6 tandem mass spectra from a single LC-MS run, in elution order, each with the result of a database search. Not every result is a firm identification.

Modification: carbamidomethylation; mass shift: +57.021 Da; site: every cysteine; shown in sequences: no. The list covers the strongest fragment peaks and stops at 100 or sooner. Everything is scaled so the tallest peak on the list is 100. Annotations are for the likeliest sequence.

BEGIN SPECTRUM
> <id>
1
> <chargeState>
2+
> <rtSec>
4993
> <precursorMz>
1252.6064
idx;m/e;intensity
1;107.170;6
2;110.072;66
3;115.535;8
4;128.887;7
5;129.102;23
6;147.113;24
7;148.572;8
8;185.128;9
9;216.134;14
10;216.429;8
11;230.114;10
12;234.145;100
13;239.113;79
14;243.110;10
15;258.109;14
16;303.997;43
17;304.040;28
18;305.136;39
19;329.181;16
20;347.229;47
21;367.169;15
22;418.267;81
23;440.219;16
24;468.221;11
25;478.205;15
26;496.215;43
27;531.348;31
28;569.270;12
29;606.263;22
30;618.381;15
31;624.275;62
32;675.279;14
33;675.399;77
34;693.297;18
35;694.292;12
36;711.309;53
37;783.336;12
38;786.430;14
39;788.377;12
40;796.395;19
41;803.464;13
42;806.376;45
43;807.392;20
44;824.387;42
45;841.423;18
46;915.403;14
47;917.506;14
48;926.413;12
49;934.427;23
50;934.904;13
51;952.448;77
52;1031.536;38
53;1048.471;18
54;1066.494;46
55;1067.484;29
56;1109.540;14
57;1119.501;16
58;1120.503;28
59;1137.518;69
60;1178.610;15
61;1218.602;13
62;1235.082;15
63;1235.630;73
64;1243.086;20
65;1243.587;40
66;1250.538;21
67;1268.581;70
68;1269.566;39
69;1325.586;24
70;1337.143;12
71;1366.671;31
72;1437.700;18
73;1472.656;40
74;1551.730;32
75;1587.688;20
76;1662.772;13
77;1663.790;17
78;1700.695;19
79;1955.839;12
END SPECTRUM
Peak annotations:
* 147.113 = y1 +K
* 234.145 = y2 +S
* 347.229 = y3 +I
* 418.267 = y4 +A
* 531.348 = y5 +L
* 618.381 = y6 +S
* 675.399 = y7 +G
* 803.464 = y8 +Q
* 917.506 = y9 +N
* 1031.536 = y10 +N
* 1178.610 = y11 +F
* 1235.630 = y12 +G
* 1366.671 = y13 +M
* 1437.700 = y14 +A
* 1551.730 = y15 +N
* 239.113 = b2 +HT
* 367.169 = b3 +Q
* 496.215 = b4 +E
* 624.275 = b5 +Q
* 711.309 = b6 +S
* 824.387 = b7 +L
* 952.448 = b8 +Q
* 1066.494 = b9 +N
* 1137.518 = b10 +A
* 1268.581 = b11 +M
* 1325.586 = b12 +G
* 1472.656 = b13 +F
* 129.102 = y1-H2O
* 216.134 = y2-H2O
* 786.430 = y8-NH3
* 1218.602 = y12-NH3
* 1662.772 = y16-NH3
* 478.205 = b4-H2O
* 606.263 = b5-H2O
* 693.297 = b6-H2O
* 694.292 = b6-NH3
* 806.376 = b7-H2O
* 934.427 = b8-H2O
* 1048.471 = b9-H2O
* 1119.501 = b10-H2O
* 1120.503 = b10-NH3
* 1250.538 = b11-H2O
* 934.904 = b17-NH3++
* 1955.839 = b18-NH3
* 468.221 = a4
* 796.395 = a7
* 1243.086 = precursor-H2O++
* 1243.587 = precursor-NH3++
* 185.128 = internal LA
* 230.114 = internal TQ
* 243.110 = internal QN
* 258.109 = internal QE
* 329.181 = internal QSL
* 110.072 = immonium H
Suggested sequence: HTQEQSLQNAMGFNNQGSLAISK picked at isotope +1
Reliability: 0.99
Chemical formula: C104H167N33O37S
Precursor neutral mass: 2503.198 Da (M+1 peak)
Order taken from the database: H1-T2

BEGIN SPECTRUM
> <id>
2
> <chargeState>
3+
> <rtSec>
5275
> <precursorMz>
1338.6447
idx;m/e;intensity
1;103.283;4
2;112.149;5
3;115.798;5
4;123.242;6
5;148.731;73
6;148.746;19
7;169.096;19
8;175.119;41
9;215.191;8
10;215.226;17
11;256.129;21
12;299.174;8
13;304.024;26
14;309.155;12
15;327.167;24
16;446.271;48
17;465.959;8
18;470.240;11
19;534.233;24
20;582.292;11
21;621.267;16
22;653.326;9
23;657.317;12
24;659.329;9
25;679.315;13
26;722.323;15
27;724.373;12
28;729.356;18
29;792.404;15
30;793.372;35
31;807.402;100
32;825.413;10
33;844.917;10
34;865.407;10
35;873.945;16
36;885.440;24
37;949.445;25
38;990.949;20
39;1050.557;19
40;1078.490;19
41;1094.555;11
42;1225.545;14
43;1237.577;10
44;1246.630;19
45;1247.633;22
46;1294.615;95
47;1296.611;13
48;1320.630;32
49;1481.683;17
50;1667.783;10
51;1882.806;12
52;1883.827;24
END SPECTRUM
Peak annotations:
* 175.119 = y1 +R
* 534.233 = y4 +PM(ox)D
* 621.267 = y5 +S
* 722.323 = y6 +T
* 949.445 = y9 +GVA
* 1078.490 = y10 +E
* 1225.545 = y11 +F
* 1296.611 = y12 +A
* 1481.683 = y14 +AN
* 1667.783 = y16 +SV
* 1883.827 = y18 +TN(deam)
* 990.949 = y19++ +P
* 256.129 = b3 +SAP
* 327.167 = b4 +A
* 653.326 = b7 +PTQ
* 470.240 = y4-CH4SO
* 729.356 = y7-CH4SO
* 885.440 = y9-CH4SO
* 309.155 = b4-H2O
* 865.407 = b9-NH3
* 807.402 = b16-H2O++
* 299.174 = a4
* 657.317 = internal PTQTQT
Suggested sequence: SAPAPTQTQTPKPQPTQTATPTN(deam)SVANAFEGVATSPM(ox)DR picked at isotope +1
Reliability: 0.80
Precursor neutral mass: 4012.912 Da (M+1 peak)

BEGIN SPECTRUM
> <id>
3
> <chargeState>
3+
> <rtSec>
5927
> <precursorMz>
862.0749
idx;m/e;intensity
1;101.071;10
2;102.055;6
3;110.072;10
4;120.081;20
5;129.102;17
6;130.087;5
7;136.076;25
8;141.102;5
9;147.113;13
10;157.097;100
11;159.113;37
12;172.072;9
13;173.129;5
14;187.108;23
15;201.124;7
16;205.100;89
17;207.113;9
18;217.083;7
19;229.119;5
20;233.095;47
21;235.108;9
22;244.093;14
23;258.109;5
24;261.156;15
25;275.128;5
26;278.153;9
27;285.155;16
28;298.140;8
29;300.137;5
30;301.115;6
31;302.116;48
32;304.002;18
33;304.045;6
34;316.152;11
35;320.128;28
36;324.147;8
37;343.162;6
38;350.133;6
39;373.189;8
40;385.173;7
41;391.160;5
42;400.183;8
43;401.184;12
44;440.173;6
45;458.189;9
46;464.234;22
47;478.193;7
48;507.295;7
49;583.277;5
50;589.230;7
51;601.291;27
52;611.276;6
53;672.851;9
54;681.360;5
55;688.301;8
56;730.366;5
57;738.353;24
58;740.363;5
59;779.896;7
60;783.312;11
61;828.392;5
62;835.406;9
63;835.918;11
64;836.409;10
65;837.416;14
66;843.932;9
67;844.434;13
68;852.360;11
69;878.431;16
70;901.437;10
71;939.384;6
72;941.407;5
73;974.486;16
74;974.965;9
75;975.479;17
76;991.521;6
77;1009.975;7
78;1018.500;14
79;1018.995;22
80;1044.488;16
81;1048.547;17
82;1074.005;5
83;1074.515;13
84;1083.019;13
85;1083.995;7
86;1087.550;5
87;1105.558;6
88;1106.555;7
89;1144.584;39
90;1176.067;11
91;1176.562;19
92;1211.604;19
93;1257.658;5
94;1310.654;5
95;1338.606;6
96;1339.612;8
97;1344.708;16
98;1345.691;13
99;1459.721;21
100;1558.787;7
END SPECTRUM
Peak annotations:
* 147.113 = y1 +K
* 278.153 = y2 +M
* 464.234 = y3 +W
* 601.291 = y4 +H
* 738.353 = y5 +H
* 837.416 = y6 +V
* 974.486 = y7 +H
* 1087.550 = y8 +L
* 1144.584 = y9 +G
* 1257.658 = y10 +I
* 1344.708 = y11 +S
* 672.851 = y11++
* 1459.721 = y12 +D
* 730.366 = y12++
* 1558.787 = y13 +V
* 779.896 = y13++
* 843.932 = y14++ +Q
* 901.437 = y15++ +D
* 974.965 = y16++ +F
* 1018.500 = y17++ +S
* 1083.019 = y18++ +E
* 1176.067 = y20++ +SV
* 233.095 = b2 +TM
* 320.128 = b3 +S
* 129.102 = y1-H2O
* 130.087 = y1-NH3
* 583.277 = y4-H2O
* 835.406 = y14-NH3++
* 1009.975 = y17-NH3++
* 1074.005 = y18-H2O++
* 1074.515 = y18-NH3++
* 302.116 = b3-H2O
* 401.184 = b4-H2O
* 205.100 = a2
* 159.113 = internal SV-CO
* 173.129 = internal SI-CO
* 187.108 = internal SV
* 201.124 = internal SI
* 207.113 = internal SF-CO
* 217.083 = internal ES
* 229.119 = internal VE
* 235.108 = internal SF
* 244.093 = internal DQ
* 298.140 = internal SVE-H2O
* 316.152 = internal SVE
* 324.147 = internal HW
* 343.162 = internal DQV
* 350.133 = internal SFD
* 391.160 = internal FDQ
* 458.189 = internal DQVD
* 478.193 = internal SFDQ
* 101.071 = immonium Q
* 102.055 = immonium E
* 110.072 = immonium H
* 120.081 = immonium F
* 844.434 = y14++ isotope
* 1018.995 = y17++ isotope
* 1176.562 = y20++ isotope
Suggested sequence: TMSVESFDQVDSIGLHVHHWMK picked at isotope +1
Reliability: 0.99
Chemical formula: C114H171N31O34S2
Precursor neutral mass: 2583.203 Da (M+1 peak)
Order taken from the database: T1-M2

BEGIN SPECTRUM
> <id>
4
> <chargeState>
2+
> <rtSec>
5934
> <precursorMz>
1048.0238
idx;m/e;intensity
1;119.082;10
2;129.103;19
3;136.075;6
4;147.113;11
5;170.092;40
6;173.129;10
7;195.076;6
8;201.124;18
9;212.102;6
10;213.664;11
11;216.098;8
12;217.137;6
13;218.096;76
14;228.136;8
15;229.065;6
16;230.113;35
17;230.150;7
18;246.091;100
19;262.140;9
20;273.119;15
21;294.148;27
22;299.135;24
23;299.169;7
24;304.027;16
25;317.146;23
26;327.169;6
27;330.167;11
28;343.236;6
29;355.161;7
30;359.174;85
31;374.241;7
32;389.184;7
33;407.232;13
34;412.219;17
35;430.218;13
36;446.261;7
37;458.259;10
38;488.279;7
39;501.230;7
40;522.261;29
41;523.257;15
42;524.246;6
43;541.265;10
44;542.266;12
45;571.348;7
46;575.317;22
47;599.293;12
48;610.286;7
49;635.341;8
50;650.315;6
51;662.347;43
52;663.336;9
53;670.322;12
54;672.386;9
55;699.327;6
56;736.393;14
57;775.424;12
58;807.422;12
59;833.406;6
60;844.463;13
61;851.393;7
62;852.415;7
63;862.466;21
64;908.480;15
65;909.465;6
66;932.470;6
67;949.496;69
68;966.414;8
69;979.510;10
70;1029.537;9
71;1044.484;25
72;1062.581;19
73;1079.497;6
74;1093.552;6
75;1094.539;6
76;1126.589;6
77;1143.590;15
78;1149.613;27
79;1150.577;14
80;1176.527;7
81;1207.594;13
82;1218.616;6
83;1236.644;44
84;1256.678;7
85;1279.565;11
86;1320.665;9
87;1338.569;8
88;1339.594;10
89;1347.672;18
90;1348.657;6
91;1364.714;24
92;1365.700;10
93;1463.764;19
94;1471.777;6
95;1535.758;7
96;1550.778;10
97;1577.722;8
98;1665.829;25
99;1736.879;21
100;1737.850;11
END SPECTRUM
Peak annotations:
* 147.113 = y1 +K
* 374.241 = y3 +NL
* 488.279 = y4 +N
* 575.317 = y5 +S
* 662.347 = y6 +S
* 775.424 = y7 +L
* 862.466 = y8 +S
* 949.496 = y9 +S
* 1062.581 = y10 +I
* 1149.613 = y11 +S
* 1236.644 = y12 +S
* 1364.714 = y13 +Q
* 1463.764 = y14 +V
* 1665.829 = y16 +N(deam)S
* 833.406 = y16++
* 1736.879 = y17 +A
* 246.091 = b2 +NM
* 359.174 = b3 +I
* 430.218 = b4 +A
* 129.103 = y1-H2O
* 844.463 = y8-H2O
* 932.470 = y9-NH3
* 1218.616 = y12-H2O
* 1347.672 = y13-NH3
* 229.065 = b2-NH3
* 218.096 = a2
* 173.129 = internal SI-CO
* 201.124 = internal SI
* 216.098 = internal QS
* 228.136 = internal VQ
Suggested sequence: NMIAN(deam)SVQSSISSLSSNNLK
Reliability: 0.90
Chemical formula: C85H147N25O34S
Precursor mass error: +3.2 ppm
Precursor neutral mass: 2094.033 Da
Order taken from the database: N1-M2, N5-S6, N18-L19

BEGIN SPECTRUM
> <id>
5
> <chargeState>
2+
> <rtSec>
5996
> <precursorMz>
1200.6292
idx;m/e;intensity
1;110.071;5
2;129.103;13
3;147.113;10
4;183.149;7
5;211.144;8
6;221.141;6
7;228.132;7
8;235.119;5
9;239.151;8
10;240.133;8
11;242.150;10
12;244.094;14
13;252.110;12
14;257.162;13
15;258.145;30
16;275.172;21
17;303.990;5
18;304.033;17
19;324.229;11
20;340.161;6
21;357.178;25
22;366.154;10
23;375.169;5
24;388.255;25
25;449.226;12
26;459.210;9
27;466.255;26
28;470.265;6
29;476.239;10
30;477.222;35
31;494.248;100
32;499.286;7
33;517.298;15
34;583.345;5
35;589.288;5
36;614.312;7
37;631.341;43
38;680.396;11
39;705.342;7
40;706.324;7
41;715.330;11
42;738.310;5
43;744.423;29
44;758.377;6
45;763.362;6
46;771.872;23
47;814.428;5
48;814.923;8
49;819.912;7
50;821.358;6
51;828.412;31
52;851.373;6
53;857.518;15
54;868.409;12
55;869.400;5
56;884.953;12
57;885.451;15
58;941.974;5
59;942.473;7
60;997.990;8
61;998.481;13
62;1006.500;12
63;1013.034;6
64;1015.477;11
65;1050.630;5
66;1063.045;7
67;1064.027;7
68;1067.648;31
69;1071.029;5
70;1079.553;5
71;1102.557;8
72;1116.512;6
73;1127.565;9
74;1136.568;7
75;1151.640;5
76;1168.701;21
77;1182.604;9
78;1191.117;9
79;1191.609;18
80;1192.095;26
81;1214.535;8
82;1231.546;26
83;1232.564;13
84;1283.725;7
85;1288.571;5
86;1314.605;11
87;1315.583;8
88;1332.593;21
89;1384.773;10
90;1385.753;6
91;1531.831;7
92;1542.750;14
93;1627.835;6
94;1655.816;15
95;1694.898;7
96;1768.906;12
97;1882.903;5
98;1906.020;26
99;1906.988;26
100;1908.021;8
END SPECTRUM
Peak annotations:
* 147.113 = y1 +K
* 275.172 = y2 +Q
* 388.255 = y3 +L
* 517.298 = y4 +E
* 631.341 = y5 +N
* 744.423 = y6 +L
* 857.518 = y7 +L
* 1067.648 = y9 +PL
* 1168.701 = y10 +T
* 1283.725 = y11 +D
* 1384.773 = y12 +T
* 1531.831 = y13 +F
* 1694.898 = y14 +Y
* 1906.020 = y16 +PN
* 494.248 = b4
* 705.342 = b6 +PN
* 868.409 = b7 +Y
* 1015.477 = b8 +F
* 1116.512 = b9 +T
* 1231.546 = b10 +D
* 1332.593 = b11 +T
* 715.330 = b12++ +P
* 1542.750 = b13 +L
* 771.872 = b13++
* 1655.816 = b14 +L
* 828.412 = b14++
* 1768.906 = b15 +L
* 884.953 = b15++
* 941.974 = b16++ +N
* 1006.500 = b17++ +E
* 1063.045 = b18++ +L
* 129.103 = y1-H2O
* 257.162 = y2-H2O
* 258.145 = y2-NH3
* 499.286 = y4-H2O
* 614.312 = y5-NH3
* 1050.630 = y9-NH3
* 1013.034 = y17-H2O++
* 1127.565 = y19-NH3++
* 340.161 = b3-NH3
* 476.239 = b4-H2O
* 477.222 = b4-NH3
* 851.373 = b7-NH3
* 1214.535 = b10-NH3
* 1314.605 = b11-H2O
* 1315.583 = b11-NH3
* 706.324 = b12-H2O++
* 763.362 = b13-NH3++
* 819.912 = b14-NH3++
* 997.990 = b17-NH3++
* 466.255 = a4
* 1627.835 = a14
* 1191.117 = precursor-H2O++
* 1191.609 = precursor-NH3++
* 183.149 = internal PL-CO
* 211.144 = internal PL
* 228.132 = internal LN
* 235.119 = internal HP
* 242.150 = internal LQ
* 244.094 = internal NE
* 252.110 = internal NH
* 324.229 = internal PLL
* 357.178 = internal LNE
* 366.154 = internal NNH
* 375.169 = internal PNY
* 470.265 = internal LLNE
* 680.396 = internal PLLLNE
* 738.310 = internal PNYFTD
* 110.071 = immonium H
* 885.451 = b15++ isotope
* 942.473 = b16++ isotope
Suggested sequence: KNNHPNYFTDTPLLLNELQK picked at isotope +1
Reliability: 0.99
Chemical formula: C108H167N29O33
Precursor neutral mass: 2399.244 Da (M+1 peak)
Order taken from the database: K1-H4, P5-N6

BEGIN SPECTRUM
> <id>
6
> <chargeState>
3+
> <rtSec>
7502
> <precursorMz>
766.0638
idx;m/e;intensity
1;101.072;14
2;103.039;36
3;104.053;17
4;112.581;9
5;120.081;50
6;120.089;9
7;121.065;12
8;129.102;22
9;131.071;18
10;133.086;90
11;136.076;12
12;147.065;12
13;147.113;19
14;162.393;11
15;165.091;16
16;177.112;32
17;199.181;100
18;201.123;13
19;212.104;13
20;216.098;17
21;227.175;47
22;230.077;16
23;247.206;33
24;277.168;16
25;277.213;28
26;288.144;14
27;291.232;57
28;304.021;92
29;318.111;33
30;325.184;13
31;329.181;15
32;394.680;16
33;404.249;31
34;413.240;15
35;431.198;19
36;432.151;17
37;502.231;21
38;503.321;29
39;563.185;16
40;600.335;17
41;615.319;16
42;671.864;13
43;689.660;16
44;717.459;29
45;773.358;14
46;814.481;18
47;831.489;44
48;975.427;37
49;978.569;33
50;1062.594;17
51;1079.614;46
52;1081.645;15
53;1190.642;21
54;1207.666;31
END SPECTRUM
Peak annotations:
* 147.113 = y1 +K
* 404.249 = y4 +ASV
* 503.321 = y5 +V
* 717.459 = y7 +TI
* 831.489 = y8 +N
* 978.569 = y9 +F
* 1079.614 = y10 +T
* 1207.666 = y11 +Q
* 227.175 = b2 +IL
* 413.240 = b4 +AD
* 615.319 = b6 +MA
* 975.427 = b9 +MND
* 129.102 = y1-H2O
* 814.481 = y8-NH3
* 1062.594 = y10-NH3
* 1190.642 = y11-NH3
* 199.181 = a2
* 216.098 = internal NT
* 230.077 = internal ND
* 318.111 = internal ADM
* 329.181 = internal NTI
* 431.198 = internal LADM
* 101.072 = immonium Q
* 104.053 = immonium M
* 120.081 = immonium F
Suggested sequence: ILADMAMNDIQTFNTIVASVK picked at isotope +1
Reliability: 0.99
Chemical formula: C100H167N25O32S2
Precursor neutral mass: 2295.170 Da (M+1 peak)
Order taken from the database: A3-D4, M5-A6, M7-D9, T15-I16, A18-V20

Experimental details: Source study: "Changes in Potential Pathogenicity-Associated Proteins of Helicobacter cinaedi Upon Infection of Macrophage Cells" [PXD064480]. This one is from Helicobacter cinaedi CCUG 18818 = ATCC BAA-847. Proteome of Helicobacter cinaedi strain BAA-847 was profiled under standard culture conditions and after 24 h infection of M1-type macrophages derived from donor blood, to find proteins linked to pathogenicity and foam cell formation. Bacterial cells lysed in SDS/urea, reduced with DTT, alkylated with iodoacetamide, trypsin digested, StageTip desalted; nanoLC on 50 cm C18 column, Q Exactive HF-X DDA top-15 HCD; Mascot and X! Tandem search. Experimental condition: strain: ATCC BAA-847. Proteins were proteolysed with trypsin.